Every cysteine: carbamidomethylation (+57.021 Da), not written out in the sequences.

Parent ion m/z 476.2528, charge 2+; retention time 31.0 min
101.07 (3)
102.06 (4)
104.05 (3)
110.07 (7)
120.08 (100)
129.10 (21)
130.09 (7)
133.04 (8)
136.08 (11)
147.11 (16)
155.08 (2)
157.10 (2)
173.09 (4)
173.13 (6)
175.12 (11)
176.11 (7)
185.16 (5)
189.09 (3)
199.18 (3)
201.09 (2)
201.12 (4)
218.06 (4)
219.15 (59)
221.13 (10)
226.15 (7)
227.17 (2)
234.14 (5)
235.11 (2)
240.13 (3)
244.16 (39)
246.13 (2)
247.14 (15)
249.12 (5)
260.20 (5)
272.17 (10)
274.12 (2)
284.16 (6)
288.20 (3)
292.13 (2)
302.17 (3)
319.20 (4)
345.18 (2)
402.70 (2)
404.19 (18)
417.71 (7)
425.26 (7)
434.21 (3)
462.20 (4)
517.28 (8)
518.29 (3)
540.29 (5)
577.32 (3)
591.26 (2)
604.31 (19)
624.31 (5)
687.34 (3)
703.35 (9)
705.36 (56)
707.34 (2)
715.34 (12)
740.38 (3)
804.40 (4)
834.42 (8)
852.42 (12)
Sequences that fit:
1. FVTSGIDGR (80%)
Interpreted peaks:
120.08,imm(F)
173.13,internal VT-CO
175.12,y1
189.09,internal TS
201.12,internal VT
219.15,a2
247.14,b2
517.28,y5
604.31,y6
687.34,y7-H2O
705.36,y7

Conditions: Biological source: Actinia fragacea. Proteolytic enzyme: trypsin. For these measurements the instrument was Q Exactive HF.